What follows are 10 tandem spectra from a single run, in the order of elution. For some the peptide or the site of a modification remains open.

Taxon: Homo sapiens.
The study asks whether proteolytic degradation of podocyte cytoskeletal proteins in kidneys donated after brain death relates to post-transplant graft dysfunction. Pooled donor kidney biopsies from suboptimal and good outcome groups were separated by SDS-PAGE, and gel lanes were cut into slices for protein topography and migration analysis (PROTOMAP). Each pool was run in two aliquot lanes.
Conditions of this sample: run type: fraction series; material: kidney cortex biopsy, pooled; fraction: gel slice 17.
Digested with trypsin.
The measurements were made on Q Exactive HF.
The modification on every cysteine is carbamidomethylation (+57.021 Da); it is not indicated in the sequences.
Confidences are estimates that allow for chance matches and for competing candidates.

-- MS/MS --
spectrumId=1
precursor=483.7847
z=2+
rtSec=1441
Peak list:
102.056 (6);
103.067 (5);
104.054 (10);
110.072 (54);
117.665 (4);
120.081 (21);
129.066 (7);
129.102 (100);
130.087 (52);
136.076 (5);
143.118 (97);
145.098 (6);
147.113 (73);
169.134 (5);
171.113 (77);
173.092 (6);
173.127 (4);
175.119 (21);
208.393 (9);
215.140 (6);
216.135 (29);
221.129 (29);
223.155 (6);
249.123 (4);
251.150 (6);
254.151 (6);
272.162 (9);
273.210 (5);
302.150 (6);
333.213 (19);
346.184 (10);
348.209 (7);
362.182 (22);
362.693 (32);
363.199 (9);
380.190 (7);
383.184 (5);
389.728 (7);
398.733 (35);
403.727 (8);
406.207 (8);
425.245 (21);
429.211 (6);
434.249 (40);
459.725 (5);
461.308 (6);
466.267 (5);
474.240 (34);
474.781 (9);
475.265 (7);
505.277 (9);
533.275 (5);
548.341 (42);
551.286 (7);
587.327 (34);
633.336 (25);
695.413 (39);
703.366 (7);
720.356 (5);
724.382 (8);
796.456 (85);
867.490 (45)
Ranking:
#1 VATFSKSVK - very strong
Ion assignments: 120.08 = imm(F), 129.10 = y1-H2O, 130.09 = y1-NH3, 143.12 = a2, 145.10 = int AT-CO, 147.11 = y1, 171.11 = b2, 173.09 = int AT, 216.14 = int SK, 221.13 = int TF-CO, 249.12 = int TF, 254.15 = b3-H2O, 272.16 = b3, 333.21 = y3, 348.21 = y6(2+), 389.73 = y7-H2O(2+), 398.73 = y7(2+), 425.25 = y8-H2O(2+), 434.25 = y8(2+), 461.31 = y4, 474.78 = prec-H2O(2+), 475.27 = prec-NH3(2+), 548.34 = y5, 695.41 = y6, 796.46 = y7, 867.49 = y8
Apparently also in the isolation window: ELHIQGNR/2 at m/z 483.76, with 175.12 = y1, 346.18 = y3, 380.19 = b3, 474.24 = y4, 587.33 = y5, 724.38 = y6

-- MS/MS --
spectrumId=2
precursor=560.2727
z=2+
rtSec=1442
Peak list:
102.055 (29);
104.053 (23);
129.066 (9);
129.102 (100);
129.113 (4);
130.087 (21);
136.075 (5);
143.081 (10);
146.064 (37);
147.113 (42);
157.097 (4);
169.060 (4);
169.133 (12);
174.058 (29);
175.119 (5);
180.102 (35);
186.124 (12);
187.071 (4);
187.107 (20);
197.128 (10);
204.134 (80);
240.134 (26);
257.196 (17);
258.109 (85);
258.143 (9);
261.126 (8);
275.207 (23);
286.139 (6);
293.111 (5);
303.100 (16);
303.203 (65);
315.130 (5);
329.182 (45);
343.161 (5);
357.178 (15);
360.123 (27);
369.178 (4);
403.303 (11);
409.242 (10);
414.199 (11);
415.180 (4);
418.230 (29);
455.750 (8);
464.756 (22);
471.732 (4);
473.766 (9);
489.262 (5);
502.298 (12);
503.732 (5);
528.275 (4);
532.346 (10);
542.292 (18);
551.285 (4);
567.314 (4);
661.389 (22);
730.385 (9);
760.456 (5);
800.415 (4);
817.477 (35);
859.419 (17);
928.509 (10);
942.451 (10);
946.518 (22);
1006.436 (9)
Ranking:
#1 IM[Oxidation]EYYEKK - very strong
Ion assignments: 102.06 = imm(E), 104.05 = imm(M), 129.10 = y1-H2O, 130.09 = y1-NH3, 136.08 = imm(Y), 147.11 = y1, 197.13 = b2-CH4SO, 257.20 = y2-H2O, 261.13 = b2, 275.21 = y2, 357.18 = y5-NH3(2+), 471.73 = y7-CH4SO(2+), 503.73 = y7(2+), 528.28 = prec-CH4SO(2+), 567.31 = y4, 859.42 = y6, 942.45 = y7-CH4SO

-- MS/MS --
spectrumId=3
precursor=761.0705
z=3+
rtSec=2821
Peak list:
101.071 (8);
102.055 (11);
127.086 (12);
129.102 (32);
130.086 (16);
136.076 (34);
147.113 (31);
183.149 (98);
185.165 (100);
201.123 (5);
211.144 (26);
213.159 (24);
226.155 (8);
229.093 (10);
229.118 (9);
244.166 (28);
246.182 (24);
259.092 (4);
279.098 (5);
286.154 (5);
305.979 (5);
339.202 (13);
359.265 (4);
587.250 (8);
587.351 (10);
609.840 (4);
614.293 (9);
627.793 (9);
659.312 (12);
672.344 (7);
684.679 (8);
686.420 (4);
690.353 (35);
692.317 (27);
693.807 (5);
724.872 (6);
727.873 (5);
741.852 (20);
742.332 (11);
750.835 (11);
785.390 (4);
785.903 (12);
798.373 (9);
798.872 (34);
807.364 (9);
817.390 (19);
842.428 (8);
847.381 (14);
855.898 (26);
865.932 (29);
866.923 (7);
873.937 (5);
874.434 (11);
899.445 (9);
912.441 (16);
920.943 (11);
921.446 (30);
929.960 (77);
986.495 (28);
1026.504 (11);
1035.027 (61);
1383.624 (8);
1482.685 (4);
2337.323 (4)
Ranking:
#1 VIPIQCNIRNEEEVNNLVK - very strong
Ion assignments: 101.07 = imm(Q), 102.06 = imm(E), 129.10 = y1-H2O, 130.09 = y1-NH3, 147.11 = y1, 183.15 = int IP-CO, 185.17 = a2, 201.12 = int EV-CO, 211.14 = int IP, 213.16 = b2, 229.09 = int NN, 229.12 = int EV, 246.18 = y2, 259.09 = int EE, 339.20 = int PIQ, 359.27 = y3, 587.35 = y5, 672.34 = y11(2+), 686.42 = y6, 690.35 = y17(3+), 724.87 = b12-H2O(2+), 785.90 = y13(2+), 865.93 = y14(2+), 920.94 = y15-H2O(2+), 921.45 = y15-NH3(2+), 929.96 = y15(2+), 986.50 = y16(2+), 1026.50 = y17-NH3(2+), 1035.03 = y17(2+)

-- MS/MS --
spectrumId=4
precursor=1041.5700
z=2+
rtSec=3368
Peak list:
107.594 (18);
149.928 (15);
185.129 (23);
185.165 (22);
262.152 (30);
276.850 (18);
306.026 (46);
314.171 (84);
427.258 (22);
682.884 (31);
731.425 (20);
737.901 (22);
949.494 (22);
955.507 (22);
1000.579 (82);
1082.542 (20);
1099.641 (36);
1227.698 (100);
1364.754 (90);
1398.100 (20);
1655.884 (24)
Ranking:
#1 ALEIYQHQVVVANILESR - strong
Ion assignments: 185.13 = b2, 262.15 = y2, 314.17 = b3, 427.26 = b4, 682.88 = y12(2+), 737.90 = y13-H2O(2+), 949.49 = y16(2+), 1000.58 = y9, 1082.54 = b9, 1099.64 = y10, 1227.70 = y11, 1364.75 = y12, 1655.88 = y14

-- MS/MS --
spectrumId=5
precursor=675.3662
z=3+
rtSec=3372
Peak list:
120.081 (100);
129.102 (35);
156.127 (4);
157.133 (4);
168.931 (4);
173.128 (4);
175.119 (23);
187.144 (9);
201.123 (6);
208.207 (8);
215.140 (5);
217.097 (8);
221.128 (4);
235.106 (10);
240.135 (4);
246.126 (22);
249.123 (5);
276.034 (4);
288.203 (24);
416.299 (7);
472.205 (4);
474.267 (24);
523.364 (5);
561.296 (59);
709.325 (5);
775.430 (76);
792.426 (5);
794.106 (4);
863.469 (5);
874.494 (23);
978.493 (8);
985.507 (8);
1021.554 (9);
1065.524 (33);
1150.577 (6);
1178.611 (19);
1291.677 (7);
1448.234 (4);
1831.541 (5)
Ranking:
#1 IKNMNSTLTFVTLSGELR - strong
Ion assignments: 120.08 = imm(F), 173.13 = int VT-CO, 175.12 = y1, 187.14 = int TL-CO, 201.12 = int VT, 215.14 = int TL, 221.13 = int TF-CO, 249.12 = int TF, 288.20 = y2, 474.27 = y4, 561.30 = y5, 775.43 = y7, 874.49 = y8, 985.51 = b9-H2O, 1021.55 = y9, 1150.58 = b10

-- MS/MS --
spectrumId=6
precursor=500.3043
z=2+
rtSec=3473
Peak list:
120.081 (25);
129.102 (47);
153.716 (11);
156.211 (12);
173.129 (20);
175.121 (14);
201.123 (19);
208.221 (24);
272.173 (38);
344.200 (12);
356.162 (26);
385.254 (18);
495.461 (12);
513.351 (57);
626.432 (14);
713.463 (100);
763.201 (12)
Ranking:
#1 [Acetyl]-MLSLKLPR - very strong
Ion assignments: 173.13 = int LS-CO, 175.12 = y1, 201.12 = int LS, 272.17 = y2, 356.16 = b3-H2O, 385.25 = y3, 513.35 = y4, 626.43 = y5, 713.46 = y6

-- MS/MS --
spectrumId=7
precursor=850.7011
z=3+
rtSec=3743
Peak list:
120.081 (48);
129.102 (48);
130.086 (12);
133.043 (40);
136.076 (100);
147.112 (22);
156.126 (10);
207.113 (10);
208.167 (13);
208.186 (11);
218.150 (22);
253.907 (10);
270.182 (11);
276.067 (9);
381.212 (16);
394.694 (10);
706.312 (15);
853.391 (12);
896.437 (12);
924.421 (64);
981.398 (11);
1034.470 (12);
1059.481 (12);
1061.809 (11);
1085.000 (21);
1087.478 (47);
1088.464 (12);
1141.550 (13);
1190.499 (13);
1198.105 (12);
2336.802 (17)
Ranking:
#1 FTARDDFAYCLNCFCDLYAK - strong
Ion assignments: 120.08 = imm(F), 129.10 = y1-H2O, 130.09 = y1-NH3, 133.04 = imm(C(cam)), 136.08 = imm(Y), 147.11 = y1, 218.15 = y2, 381.21 = y3, 706.31 = b6, 853.39 = b7, 924.42 = b8, 1059.48 = a9, 1087.48 = b9, 1190.50 = y9

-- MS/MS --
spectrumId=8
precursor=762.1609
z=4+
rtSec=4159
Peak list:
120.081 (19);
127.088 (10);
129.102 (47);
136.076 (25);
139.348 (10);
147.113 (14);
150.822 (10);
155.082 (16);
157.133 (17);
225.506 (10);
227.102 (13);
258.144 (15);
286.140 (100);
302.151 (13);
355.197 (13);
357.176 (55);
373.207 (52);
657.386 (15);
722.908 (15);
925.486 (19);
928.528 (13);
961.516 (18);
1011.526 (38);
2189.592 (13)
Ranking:
#1 DGLALGPGPFVTALEYATDTKATVVGKPEK - strong
Ion assignments: 120.08 = imm(F), 127.09 = int GP-CO, 129.10 = y1-H2O, 136.08 = imm(Y), 147.11 = y1, 155.08 = int GP, 227.10 = int PE, 258.14 = a3, 286.14 = b3, 302.15 = int GPF, 355.20 = y3-H2O, 357.18 = b4, 373.21 = y3, 657.39 = y6, 722.91 = y14(2+), 925.49 = b10, 928.53 = y9, 1011.53 = y19(2+)

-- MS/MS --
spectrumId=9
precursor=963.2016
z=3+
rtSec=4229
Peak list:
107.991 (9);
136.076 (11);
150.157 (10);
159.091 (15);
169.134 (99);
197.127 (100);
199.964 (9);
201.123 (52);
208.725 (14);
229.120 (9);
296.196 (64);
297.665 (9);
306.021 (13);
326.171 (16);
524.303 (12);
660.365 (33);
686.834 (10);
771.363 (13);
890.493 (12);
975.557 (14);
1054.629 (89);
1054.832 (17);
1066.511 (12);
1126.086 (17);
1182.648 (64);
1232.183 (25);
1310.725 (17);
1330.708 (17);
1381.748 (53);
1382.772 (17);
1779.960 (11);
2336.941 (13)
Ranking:
#1 DIPVVIDADGLWLVAQQPALIHGYRK - strong
Ion assignments: 136.08 = imm(Y), 159.09 = imm(W), 169.13 = int PV-CO, 197.13 = int PV, 201.12 = a2, 229.12 = b2, 296.20 = int PVV, 326.17 = b3, 524.30 = b5, 660.37 = y5, 890.49 = y15(2+), 975.56 = y17(2+), 1054.63 = y9, 1126.09 = y20(2+), 1182.65 = y21(2+), 1232.18 = y22(2+), 1310.73 = y11, 1381.75 = y12

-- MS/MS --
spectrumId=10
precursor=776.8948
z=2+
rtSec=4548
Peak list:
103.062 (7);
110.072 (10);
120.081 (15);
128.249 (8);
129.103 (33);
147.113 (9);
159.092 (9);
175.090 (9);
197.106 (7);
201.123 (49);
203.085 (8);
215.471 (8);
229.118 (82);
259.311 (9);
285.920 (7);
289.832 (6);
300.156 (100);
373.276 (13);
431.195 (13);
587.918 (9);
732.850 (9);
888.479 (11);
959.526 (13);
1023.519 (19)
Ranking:
#1 DLAMVASDM[Oxidation]MVLLK - weak
#2 DLAMVASDMM[Oxidation]VLLK - weak
Ion assignments, assuming the first: 129.10 = y1-H2O, 147.11 = y1, 175.09 = int AM-CO, 201.12 = a2, 203.09 = int AM, 229.12 = b2, 300.16 = b3, 373.28 = y3, 431.20 = b4, 888.48 = y8-CH4SO, 959.53 = y9-CH4SO, 1023.52 = y9